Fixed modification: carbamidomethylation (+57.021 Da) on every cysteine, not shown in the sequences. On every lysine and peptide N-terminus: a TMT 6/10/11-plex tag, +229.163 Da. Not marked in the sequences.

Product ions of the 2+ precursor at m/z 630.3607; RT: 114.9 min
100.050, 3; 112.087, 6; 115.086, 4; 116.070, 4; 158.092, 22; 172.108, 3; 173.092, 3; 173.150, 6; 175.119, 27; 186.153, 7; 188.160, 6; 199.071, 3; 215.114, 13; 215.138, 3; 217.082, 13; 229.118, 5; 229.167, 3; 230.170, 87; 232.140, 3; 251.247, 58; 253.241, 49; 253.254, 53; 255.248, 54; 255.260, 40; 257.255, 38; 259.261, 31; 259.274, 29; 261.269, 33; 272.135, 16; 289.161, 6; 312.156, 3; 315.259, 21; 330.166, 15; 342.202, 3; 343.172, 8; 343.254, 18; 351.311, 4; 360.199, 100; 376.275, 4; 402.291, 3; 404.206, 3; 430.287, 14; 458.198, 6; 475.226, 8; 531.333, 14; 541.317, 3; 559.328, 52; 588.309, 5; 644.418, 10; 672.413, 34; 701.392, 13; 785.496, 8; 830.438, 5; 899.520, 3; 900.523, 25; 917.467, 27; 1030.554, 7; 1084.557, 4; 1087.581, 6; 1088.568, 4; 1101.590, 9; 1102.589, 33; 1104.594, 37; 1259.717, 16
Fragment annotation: immonium R-NH3 (112.087); y1-NH3 (158.092); y1 (175.119); y2-NH3 (215.114); intact tag (230.170); y2 (232.140); y3-NH3 (272.135); y3 (289.161); SEI-H2O internal (312.156); a1 (315.259); SEI internal (330.166); IID internal (342.202); y4-NH3 (343.172); b1 (343.254); y4 (360.199); a2 (402.291); b2 (430.287); y5-NH3 (458.198); y5 (475.226); a3 (531.333); b3-H2O (541.317); b3 (559.328); y6 (588.309); a4 (644.418); b4 (672.413); y7 (701.392); b5 (785.496); y8 (830.438); b6 (900.523); y9 (917.467); p (1259.717)
Interpretation: ISEIIDAGGR
Reliability: very strong
Modifications: only the fixed ones
Theoretical neutral mass: 1258.7084 Da
Mass error: -1.2 ppm
Intensity explained: 51%
From protein: Syntenin-1 (MGAL_10B005038, A0A8B6GFB3)
Position in protein: 256-265
Protein's organism: Mytilus galloprovincialis
Precursor neutral mass: 1258.707 Da

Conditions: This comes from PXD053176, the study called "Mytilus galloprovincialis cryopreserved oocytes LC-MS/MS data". This sample is of Mytilus galloprovincialis origin. Protein cleavage by trypsin. Spectra were acquired on LTQ Orbitrap Elite.